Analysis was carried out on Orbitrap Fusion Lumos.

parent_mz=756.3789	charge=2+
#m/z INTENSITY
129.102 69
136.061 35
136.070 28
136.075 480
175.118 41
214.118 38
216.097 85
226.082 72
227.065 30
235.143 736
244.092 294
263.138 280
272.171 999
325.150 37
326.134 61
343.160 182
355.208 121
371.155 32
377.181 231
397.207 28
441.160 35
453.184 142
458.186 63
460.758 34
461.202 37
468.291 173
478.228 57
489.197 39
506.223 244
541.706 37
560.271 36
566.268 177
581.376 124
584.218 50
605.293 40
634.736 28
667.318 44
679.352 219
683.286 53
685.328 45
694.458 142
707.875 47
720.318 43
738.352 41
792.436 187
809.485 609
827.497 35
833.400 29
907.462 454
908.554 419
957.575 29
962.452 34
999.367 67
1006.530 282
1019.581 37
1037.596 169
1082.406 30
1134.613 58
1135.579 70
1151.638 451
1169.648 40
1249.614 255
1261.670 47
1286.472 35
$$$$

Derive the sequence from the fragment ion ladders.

The precursor is at m/z 756.3789, its charge is 2+, and its neutral mass is 1510.743 Da.

From the C-terminus, the y series, with water plus one proton (19.018) as its origin:
y1 175.118: +156.100 = R
y2 272.171: +97.053 = P
y3 453.184: +181.013 = T(+79.97)
y4 566.268: +113.084 = L/I
y5 679.352: +113.084 = L/I
y6 792.436: +113.084 = L/I
y7 907.462: +115.026 = D
y8 1006.530: +99.068 = V
y9 1135.579: +129.049 = E
y10 1249.614: +114.035 = N
What remains between the final y ion and the whole peptide (MH+)? 262.14 = a gap that could be V + Y

The b series is read from the N-terminus and starts from a proton (1.007):
b2 263.138: +262.131 = a gap that could be V + Y
b3 377.181: +114.043 = N
b4 506.223: +129.042 = E
b5 605.293: +99.070 = V
b6 720.318: +115.025 = D
b7 833.400: +113.082 = L/I

Sequence with mass gaps: [262.131 Da]NEVDLLLT[Phospho]PR. Read L as L or I.

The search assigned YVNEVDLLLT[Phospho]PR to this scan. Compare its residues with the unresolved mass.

Gap 262.131 -> YV (262.132)
The peptide's calculated mass is 1510.743 Da.

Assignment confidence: 99%
What each peak is:
y1	175.118
y2	272.171
y3	453.184
y4	566.268
y5	679.352
y6	792.436
y7	907.462
y8	1006.530
y9	1135.579
y10	1249.614
b2	263.138
b3	377.181
b4	506.223
b5	605.293
b6	720.318
b7	833.400
y3-98	355.208
y4-98	468.291
y5-98	581.376
y6-98	694.458
y7-98	809.485
y8-98	908.554
y9-98	1037.596
y10-98	1151.638
b4-17	489.197
a2	235.143
a4	478.228
internal-VN	214.118
internal-NE-28	216.097
internal-NE-18	226.082
internal-NE	244.092
internal-VNE-18	325.150
internal-VNE	343.160
internal-NEVD	458.186
Y immonium	136.075